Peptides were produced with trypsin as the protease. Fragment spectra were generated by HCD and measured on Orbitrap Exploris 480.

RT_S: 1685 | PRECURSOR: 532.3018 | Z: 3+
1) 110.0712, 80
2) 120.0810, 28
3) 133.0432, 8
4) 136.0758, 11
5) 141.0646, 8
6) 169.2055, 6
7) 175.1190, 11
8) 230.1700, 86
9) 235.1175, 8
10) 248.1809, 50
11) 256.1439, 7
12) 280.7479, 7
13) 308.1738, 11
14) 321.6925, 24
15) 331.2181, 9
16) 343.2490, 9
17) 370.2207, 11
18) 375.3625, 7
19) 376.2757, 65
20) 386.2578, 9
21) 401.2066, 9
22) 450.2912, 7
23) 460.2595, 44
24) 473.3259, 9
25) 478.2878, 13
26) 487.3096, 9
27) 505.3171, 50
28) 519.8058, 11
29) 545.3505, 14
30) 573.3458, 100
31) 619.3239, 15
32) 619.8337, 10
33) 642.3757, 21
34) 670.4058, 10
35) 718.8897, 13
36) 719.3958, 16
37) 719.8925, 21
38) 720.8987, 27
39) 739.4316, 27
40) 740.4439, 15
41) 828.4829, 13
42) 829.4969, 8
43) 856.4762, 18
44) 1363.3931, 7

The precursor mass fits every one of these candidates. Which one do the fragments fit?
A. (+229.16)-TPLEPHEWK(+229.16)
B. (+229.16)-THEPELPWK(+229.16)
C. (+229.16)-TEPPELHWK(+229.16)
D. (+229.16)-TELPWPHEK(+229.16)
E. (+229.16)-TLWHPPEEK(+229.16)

The peptide is (+229.16)-TELPWPHEK(+229.16) (D). The number of matched b and y ions is 3 for A, 2 for B, 4 for C, 10 for D and 4 for E.

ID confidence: very likely
Matched peaks: 376.2757: y1, 505.3171: y2, 642.3757: y3, 321.6925: y3^2, 739.4316: y4, 370.2207: y4^2, 331.2181: b1, 460.2595: b2, 573.3458: b3, 856.4762: b5, 487.3096: y2-18, 545.3505: a3, 828.4829: a5, 235.1175: internal-PH, 110.0712: immonium H, 230.1700: cleaved tag